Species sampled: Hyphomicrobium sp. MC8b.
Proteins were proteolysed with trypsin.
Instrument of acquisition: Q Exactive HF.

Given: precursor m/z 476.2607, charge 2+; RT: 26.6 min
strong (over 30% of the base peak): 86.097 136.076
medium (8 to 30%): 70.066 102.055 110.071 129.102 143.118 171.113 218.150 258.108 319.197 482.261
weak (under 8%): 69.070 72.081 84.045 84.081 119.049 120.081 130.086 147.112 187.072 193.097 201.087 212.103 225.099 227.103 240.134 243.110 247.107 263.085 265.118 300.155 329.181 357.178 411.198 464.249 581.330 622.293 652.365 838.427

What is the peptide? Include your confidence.
1. IGEAVYTAK (confidence 99%)

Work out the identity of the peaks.
  72.081 imm(V)
  84.045 imm(E-H2O)
  84.081 imm(K-NH3)
  86.097 imm(L/I)
  102.055 imm(E)
  129.102 y1-H2O
  130.086 y1-NH3
  136.076 imm(Y)
  143.118 a2
  147.112 y1
  171.113 b2
  187.072 internal GE
  201.087 internal EA
  218.150 y2
  247.107 internal YT-H2O
  258.108 internal GEA
  265.118 internal YT
  300.155 b3
  319.197 y3
  357.178 internal GEAV
  464.249 y4-H2O
  482.261 y4
  581.330 y5
  652.365 y6
  838.427 y8

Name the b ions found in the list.
b2 and b3.

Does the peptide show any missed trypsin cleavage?
No site was missed.

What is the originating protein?
Chaperone protein DnaK (dnaK, A0A1I7NT71, Hyphomicrobium facile), residues 595 to 603 (other genes whose proteins hold it: 1).